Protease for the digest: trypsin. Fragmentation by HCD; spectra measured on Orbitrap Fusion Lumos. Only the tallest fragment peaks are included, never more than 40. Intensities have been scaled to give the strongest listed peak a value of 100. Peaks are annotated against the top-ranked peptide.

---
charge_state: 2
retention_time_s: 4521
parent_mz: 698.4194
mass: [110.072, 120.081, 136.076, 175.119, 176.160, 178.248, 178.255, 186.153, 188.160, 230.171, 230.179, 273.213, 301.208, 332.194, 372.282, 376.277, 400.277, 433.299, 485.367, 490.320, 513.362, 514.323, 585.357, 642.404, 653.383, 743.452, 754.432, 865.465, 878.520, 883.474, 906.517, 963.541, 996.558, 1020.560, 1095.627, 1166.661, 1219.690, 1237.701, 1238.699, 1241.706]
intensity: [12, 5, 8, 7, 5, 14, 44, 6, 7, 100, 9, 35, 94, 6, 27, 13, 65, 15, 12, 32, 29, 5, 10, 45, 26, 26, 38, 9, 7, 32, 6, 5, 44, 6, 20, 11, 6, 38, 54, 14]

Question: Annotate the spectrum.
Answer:
mz,ion
136.076,immonium Y
230.171,intact tag
273.213,a1
301.208,b1
372.282,a2
376.277,y1
400.277,b2
433.299,y2
485.367,a3
490.320,y3
513.362,b3
642.404,b4
653.383,y4
743.452,b5
754.432,y5
865.465,y6-18
878.520,a6
883.474,y6
906.517,b6
963.541,b7
996.558,y7
1020.560,b8
1095.627,y8

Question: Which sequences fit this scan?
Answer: (tmt)-AVIETYGGK(tmt)
Conf.: 0.99
Alternatives: none